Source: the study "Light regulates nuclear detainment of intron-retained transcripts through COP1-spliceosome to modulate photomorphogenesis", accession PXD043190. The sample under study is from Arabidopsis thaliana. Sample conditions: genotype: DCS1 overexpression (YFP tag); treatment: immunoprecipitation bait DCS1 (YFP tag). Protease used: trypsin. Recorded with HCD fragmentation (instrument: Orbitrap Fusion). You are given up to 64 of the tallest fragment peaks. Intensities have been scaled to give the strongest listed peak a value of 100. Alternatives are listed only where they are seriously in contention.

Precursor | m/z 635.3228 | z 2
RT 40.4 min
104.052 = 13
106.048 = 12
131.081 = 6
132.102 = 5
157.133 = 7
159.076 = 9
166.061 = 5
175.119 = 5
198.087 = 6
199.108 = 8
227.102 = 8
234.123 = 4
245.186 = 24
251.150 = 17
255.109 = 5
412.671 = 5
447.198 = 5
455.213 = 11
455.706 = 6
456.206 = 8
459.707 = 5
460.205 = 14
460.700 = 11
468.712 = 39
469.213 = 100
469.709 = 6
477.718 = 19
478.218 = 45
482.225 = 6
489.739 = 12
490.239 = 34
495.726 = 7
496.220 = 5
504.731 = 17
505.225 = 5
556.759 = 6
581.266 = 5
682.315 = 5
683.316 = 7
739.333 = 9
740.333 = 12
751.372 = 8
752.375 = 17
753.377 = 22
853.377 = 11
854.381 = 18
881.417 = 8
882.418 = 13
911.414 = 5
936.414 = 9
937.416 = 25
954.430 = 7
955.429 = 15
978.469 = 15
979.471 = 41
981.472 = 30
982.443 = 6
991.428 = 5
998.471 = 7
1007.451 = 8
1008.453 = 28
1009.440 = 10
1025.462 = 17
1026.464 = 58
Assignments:
| m/z | ion |
|---|---|
| 132.102 | y1 |
| 245.186 | y2 |
| 251.150 | b2 |
| 468.712 | b9-H2O^2+ |
| 477.718 | b9^2+ |
| 581.266 | b5 |
| 682.315 | b6 |
| 739.333 | b7 |
| 853.377 | b8 |
| 936.414 | b9-H2O |
| 954.430 | b9 |
| 1007.451 | b10-H2O |
| 1025.462 | b10 |
Potential peptides: {"IHSENTGNTAIL": "99%"}
PTMs: none | Theoretical neutral mass: 1268.6361 Da | Matched intensity: 19% | Bond coverage: 8 of 11 | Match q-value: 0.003 | Measured neutral mass: 1268.631 Da | Specificity: one end was not made by the enzyme